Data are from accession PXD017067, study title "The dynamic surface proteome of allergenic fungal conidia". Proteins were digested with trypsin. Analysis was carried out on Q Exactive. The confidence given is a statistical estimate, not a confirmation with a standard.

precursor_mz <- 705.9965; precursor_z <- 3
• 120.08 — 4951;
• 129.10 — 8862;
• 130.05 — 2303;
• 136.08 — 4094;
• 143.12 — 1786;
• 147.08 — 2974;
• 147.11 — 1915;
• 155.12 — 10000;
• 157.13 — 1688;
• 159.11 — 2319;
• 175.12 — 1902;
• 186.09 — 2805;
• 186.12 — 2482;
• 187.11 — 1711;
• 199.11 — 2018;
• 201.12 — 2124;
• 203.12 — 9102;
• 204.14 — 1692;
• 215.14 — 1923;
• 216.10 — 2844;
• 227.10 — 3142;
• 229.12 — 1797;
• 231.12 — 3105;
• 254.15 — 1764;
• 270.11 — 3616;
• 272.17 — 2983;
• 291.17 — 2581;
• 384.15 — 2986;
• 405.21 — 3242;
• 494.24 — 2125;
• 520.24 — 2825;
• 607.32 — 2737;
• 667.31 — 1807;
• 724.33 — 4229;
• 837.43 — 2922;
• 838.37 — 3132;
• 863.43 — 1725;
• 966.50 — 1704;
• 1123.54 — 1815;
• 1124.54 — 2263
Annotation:
147.11 → y1 +K
204.14 → y2 +G
291.17 → y3 +S
405.21 → y4 +N
520.24 → y5 +D
667.31 → y6 +F
724.33 → y7 +G
838.37 → y8 +N
231.12 → b2 +VM
837.43 → b8
129.10 → y1-H2O
186.12 → y2-H2O
187.11 → y2-NH3
203.12 → a2
120.08 → immonium F
Shortlist:
* VMIDLHGAPESQNGFDNSGK [near certain, 99%]
PTMs: none
Share of listed intensity explained: 45%
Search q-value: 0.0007
Measured neutral mass: 2114.968 Da
Order not fixed by the main ion series: V1-M2, I3-A8, P9-Q12